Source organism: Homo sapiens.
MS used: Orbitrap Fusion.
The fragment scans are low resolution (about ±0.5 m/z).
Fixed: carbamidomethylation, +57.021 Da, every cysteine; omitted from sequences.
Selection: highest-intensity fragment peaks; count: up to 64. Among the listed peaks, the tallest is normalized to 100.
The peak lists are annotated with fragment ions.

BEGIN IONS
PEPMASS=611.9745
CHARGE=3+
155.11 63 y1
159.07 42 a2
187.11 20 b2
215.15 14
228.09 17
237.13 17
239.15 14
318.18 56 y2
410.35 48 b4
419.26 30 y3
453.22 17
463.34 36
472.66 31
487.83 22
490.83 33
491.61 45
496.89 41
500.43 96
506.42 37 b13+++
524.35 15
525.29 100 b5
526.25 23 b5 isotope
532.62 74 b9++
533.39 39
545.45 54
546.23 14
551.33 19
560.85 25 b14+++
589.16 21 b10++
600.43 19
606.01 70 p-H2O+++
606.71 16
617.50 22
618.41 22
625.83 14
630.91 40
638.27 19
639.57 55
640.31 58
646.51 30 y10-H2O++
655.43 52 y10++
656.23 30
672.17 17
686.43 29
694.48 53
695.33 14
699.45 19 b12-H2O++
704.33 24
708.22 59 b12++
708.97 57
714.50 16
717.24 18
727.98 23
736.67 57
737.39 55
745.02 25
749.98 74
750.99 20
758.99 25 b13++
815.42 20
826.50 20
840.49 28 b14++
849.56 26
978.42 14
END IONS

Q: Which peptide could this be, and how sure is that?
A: {"SVGR(+10.01)DER(+10.01)EDITHTYK(+8.01)": 0.99}

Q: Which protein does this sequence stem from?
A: Protein-glutamine gamma-glutamyltransferase 2 (TGM2, P21980), residues 430 to 444.

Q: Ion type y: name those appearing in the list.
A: y1, y2, y3 and y10.

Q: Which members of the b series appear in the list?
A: b2, b4, b5, b9, b10, b12, b13 and b14.